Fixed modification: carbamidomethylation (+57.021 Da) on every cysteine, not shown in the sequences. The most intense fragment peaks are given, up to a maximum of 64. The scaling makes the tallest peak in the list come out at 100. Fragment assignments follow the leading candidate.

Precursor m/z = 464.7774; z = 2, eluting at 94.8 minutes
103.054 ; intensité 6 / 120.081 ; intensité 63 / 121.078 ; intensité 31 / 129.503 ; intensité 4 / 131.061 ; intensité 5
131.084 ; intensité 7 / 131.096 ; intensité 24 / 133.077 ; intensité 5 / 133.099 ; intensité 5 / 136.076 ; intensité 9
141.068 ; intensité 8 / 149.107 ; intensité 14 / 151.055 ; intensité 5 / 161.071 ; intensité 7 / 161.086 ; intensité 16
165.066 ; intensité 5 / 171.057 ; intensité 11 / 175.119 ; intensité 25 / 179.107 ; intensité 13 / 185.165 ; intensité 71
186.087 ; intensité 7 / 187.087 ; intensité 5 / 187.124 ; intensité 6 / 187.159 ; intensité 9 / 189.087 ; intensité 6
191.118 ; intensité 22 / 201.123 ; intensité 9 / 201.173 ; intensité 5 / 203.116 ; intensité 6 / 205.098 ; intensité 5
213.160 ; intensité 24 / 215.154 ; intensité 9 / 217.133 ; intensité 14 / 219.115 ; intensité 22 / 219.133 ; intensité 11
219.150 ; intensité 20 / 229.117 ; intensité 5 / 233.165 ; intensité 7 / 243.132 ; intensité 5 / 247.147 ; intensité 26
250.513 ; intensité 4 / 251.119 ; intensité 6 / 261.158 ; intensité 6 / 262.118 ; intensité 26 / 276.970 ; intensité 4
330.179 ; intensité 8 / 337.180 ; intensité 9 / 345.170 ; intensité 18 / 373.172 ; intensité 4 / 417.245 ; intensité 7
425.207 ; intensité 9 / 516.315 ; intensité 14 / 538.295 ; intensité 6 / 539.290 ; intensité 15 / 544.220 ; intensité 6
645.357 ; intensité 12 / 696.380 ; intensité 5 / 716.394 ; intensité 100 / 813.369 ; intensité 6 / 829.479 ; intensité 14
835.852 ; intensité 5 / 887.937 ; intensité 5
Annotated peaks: {"175.119": "y1", "185.165": "a2", "213.160": "b2", "417.245": "y3", "516.315": "y4", "645.357": "y5", "716.394": "y6", "829.479": "y7"}
Rank 1: VIAEVLER
Estimated probability: 0.99
PTMs: none
Elemental formula: C41H73N11O13
Monoisotopic mass: 927.5389 Da
Explained intensity: 31%
Bond coverage: 6 of 7
Protein match: aldehyde dehydrogenase (NAD(+)) (LOC112278756, A9TIC4)
Protein positions: 205-212
Protein's organism: Physcomitrium patens
Observed mass: 927.540 Da

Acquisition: The sample originates from Physcomitrium patens. Sample details: material: protonema; treatment: low light; mixed genotypes: wild type background (plastid roGFP2 sensor line) and gr1 knockout. Protein digestion was performed with trypsin. Peptides were fragmented with HCD and the spectra were recorded on Q Exactive.